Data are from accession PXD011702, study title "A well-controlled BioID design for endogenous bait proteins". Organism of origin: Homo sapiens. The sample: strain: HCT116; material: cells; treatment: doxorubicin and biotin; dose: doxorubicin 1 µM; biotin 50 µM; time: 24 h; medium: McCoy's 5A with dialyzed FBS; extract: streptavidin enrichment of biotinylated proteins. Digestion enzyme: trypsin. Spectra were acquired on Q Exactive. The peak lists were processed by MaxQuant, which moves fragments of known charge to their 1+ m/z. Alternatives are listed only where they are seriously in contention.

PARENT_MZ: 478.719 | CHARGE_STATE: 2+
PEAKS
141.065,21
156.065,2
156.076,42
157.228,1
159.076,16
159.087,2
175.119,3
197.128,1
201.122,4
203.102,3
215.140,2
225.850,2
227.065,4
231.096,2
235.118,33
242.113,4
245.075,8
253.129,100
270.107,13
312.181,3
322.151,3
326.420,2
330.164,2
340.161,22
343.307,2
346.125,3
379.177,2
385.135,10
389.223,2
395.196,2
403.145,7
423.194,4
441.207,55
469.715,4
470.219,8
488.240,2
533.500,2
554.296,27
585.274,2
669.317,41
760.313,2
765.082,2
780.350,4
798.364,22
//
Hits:
- GTEDITSPH, probability 99%
PTMs: none; Matched intensity: 90%; Source protein: RuvB-like 1 (RUVBL1, Q9Y265); Protein's organism: Homo sapiens; Cleavage: one end was not made by the enzyme; Order taken from the database: G1-T2
Explained peaks: {"b2-H2O": 141.065, "y1": 156.076, "b2": 159.076, "internal IT-H2O": 197.128, "internal TE-CO": 203.102, "internal IT": 215.140, "internal ED-H2O": 227.065, "internal TE": 231.096, "y2-H2O": 235.118, "internal ED": 245.075, "y2": 253.129, "b3-H2O": 270.107, "y3-H2O": 322.151, "internal DIT": 330.164, "y3": 340.161, "internal TED": 346.125, "b4-H2O": 385.135, "b4": 403.145, "y4-H2O": 423.194, "y4": 441.207, "prec-H2O++": 469.715, "y5": 554.296, "y6": 669.317, "y7-H2O": 780.350, "y7": 798.364}